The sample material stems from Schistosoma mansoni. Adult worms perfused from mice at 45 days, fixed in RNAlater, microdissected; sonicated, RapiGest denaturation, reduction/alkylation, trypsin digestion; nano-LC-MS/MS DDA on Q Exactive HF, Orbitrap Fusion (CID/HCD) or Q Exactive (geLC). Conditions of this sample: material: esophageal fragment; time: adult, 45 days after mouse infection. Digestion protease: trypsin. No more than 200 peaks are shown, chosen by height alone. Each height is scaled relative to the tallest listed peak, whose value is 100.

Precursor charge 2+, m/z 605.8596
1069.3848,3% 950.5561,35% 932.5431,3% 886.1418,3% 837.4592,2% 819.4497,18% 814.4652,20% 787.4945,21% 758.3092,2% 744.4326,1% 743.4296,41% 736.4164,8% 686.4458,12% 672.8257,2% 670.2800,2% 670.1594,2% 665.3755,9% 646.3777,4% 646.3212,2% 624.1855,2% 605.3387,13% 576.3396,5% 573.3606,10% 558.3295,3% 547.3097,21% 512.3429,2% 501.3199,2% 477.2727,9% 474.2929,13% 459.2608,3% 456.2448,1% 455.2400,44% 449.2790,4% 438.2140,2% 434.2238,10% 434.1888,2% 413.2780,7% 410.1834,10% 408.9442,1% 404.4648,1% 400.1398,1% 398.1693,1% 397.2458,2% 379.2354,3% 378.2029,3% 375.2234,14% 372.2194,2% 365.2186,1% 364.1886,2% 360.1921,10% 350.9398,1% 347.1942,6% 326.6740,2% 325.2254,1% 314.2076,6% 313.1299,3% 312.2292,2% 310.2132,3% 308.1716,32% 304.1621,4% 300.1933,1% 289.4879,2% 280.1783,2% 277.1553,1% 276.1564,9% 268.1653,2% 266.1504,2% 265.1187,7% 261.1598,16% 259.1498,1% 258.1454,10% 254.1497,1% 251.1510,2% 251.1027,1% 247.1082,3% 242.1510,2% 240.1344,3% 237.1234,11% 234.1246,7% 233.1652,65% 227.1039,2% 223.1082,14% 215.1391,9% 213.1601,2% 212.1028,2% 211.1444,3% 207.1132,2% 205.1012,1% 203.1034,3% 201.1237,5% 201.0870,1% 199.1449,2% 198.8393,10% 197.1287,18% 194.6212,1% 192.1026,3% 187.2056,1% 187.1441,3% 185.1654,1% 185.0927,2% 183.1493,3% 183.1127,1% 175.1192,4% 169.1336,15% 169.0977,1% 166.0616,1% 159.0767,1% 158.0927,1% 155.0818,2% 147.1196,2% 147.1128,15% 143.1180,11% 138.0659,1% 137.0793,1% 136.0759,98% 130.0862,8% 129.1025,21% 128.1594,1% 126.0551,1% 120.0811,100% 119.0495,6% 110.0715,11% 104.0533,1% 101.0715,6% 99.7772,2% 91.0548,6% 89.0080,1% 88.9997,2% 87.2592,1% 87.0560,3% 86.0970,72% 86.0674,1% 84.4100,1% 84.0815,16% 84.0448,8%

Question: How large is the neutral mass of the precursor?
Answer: It comes to 1209.705 Da, via (m/z − 1.00728) × 2.

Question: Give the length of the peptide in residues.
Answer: Peptide length = 10 residues.

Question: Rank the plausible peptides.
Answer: FLYTLVVVEK (confident, 99%)

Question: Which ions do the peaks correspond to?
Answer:
* 147.11 = y1
* 276.16 = y2
* 375.22 = y3
* 474.29 = y4
* 573.36 = y5
* 686.45 = y6
* 787.49 = y7
* 950.56 = y8
* 261.16 = b2
* 129.10 = y1-18
* 130.09 = y1-17
* 258.15 = y2-18
* 932.54 = y8-18
* 233.17 = a2
* 185.17 = int. LV-28
* 187.14 = int. TL-28
* 197.13 = int. TL-18
* 199.14 = int. VV
* 213.16 = int. LV
* 215.14 = int. TL
* 237.12 = int. YT-28
* 247.11 = int. YT-18
* 265.12 = int. YT
* 277.16 = int. LY
* 312.23 = int. LVV
* 314.21 = int. TLV
* 360.19 = int. LYT-18
* 378.20 = int. LYT
* 413.28 = int. TLVV
* 477.27 = int. YTLV
* 84.04 = immonium E-18
* 84.08 = immonium K-17
* 86.10 = immonium L/I
* 120.08 = immonium F
* 136.08 = immonium Y
* 137.08 = immonium Y iso1
* 259.15 = y2-18 iso1

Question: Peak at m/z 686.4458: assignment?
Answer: m/z 686.4458: y6, the last 6 residues (LVVVEK), charge 1+.

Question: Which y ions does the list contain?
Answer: y1, y2, y3, y4, y5, y6, y7 and y8.

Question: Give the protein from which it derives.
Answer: Large ribosomal subunit protein eL38 (A0A5K4FC25), residues 41 to 50.